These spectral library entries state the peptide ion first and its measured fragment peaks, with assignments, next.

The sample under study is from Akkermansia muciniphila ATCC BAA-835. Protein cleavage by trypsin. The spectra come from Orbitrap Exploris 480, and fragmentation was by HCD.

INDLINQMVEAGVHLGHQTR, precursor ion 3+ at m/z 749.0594
110.0713 19 imm H
120.0805 15
129.1022 42
157.1335 30
173.1285 63
175.1188 17 y_1
185.1285 23
201.1237 32
228.1345 26 b_2
230.0774 12 ND internal
243.1080 17 NQ internal
272.1604 13
343.1618 100 b_3
374.1484 13 NQM internal
411.2245 20
428.2529 18 a_4
456.2472 33 b_4
538.2914 12 y_10^2+
598.3058 34 y_5
652.3470 19 y_12^2+
670.3912 12
711.3901 23 y_6
717.8685 26 y_13^2+
773.4006 25
781.8991 15 y_14^2+
830.4064 13 y_15-NH3^2+
838.9199 78 y_15^2+
848.4491 34 y_7
867.4316 16
895.4637 43 y_16^2+
932.4765 28
952.0038 13 y_17^2+
971.5166 24
1004.5358 27 y_9
1009.5169 25 y_18^2+
1028.5361 15
1066.5413 17 y_19^2+
1075.5759 24 y_10
1204.6206 34 y_11
1303.6898 17 y_12
Confidence in the match: 0.99

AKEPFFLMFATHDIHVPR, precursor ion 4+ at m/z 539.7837
104.0528 32 imm M
110.0710 12 imm H
120.0807 89 imm F
129.1022 33
175.1196 8 y_1
200.1394 11 b_2
217.1351 16 PF-CO internal
245.1294 14 PF internal
251.1213 11 MF-CO internal
254.6528 6 y_4^2+
272.1717 37 y_2
279.1158 7 MF internal
329.1818 11 b_3
346.6917 10
371.2402 21 y_3
392.1984 14 PFF internal
437.2382 44 y_7^2+
475.2358 7
487.7615 42 y_8^2+
508.2986 27 y_4
514.2776 6 y_9-H2O^2+
523.2805 53 y_9^2+
572.2430 8
573.3083 18 b_5
587.8085 11 y_10-H2O^2+
596.8146 100 y_10^2+
621.3831 26 y_5
653.3310 6 y_11-H2O^2+
662.3347 73 y_11^2+
677.3281 11
718.8752 20 y_12^2+
720.3706 37 b_6
736.4100 40 y_6
792.4160 11 y_13^2+
833.4553 24 b_7
865.9451 6 y_14^2+
873.4689 21 y_7
964.4911 7 b_8
974.5154 16 y_8
1045.5542 10 y_9
Confidence in the match: 0.99